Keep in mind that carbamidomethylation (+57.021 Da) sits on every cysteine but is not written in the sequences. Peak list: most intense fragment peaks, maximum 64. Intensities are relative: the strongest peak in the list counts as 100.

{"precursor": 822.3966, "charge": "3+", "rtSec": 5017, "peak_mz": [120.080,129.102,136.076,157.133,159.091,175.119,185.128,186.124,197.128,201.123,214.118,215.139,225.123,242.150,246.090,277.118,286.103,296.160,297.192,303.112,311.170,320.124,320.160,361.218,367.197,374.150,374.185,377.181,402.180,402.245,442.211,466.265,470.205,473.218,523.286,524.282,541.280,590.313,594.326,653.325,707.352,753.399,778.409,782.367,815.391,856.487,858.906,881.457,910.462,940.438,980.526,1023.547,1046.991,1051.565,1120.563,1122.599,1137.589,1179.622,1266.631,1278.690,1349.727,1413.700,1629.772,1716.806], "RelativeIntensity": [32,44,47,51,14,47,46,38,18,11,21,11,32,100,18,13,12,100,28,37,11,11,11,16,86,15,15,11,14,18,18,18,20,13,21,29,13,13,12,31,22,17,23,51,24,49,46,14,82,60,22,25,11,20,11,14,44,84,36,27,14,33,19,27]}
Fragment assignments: [(120.08, "imm F"), (136.08, "imm Y"), (157.13, "a2"), (175.12, "y1"), (185.13, "b2"), (186.12, "internal NV-CO"), (214.12, "internal NV"), (242.15, "b3"), (246.09, "internal MN"), (277.12, "internal EF"), (303.11, "internal GMN"), (361.22, "y3"), (374.15, "internal AGMN"), (377.18, "internal NVY"), (402.18, "internal GMNV"), (470.21, "b5-NH3"), (524.28, "y4"), (653.33, "y5"), (707.35, "y11 2+"), (782.37, "y6"), (815.39, "y13 2+"), (858.91, "y14 2+"), (910.46, "y7"), (940.44, "y15 2+"), (1023.55, "y8"), (1046.99, "y17 2+"), (1120.56, "y9-NH3"), (1137.59, "y9"), (1266.63, "y10"), (1413.70, "y11"), (1629.77, "y13"), (1716.81, "y14")]
Top candidate: LAGMNVYSSEFENIKEEYSVR
How sure: 99%
Mods: none; Monoisotopic mass: 2464.1580 Da; Bond coverage: 16 of 20; Species: Homo sapiens; Residues whose order the peaks leave open: L1-A2, N5-V6, S9-E10, S19-V20

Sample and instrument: The biological material was derived from Homo sapiens. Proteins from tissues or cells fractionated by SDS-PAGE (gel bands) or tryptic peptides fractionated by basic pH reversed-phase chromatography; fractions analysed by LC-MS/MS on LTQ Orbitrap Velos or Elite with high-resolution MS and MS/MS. Sample conditions: clinical group: histologically normal; time: fetal; material: liver; extract: basic reversed-phase peptide fractionation; method: basic reversed-phase fractionation, LTQ Orbitrap Elite; fraction: 16. For these spectra the fragmentation method was HCD.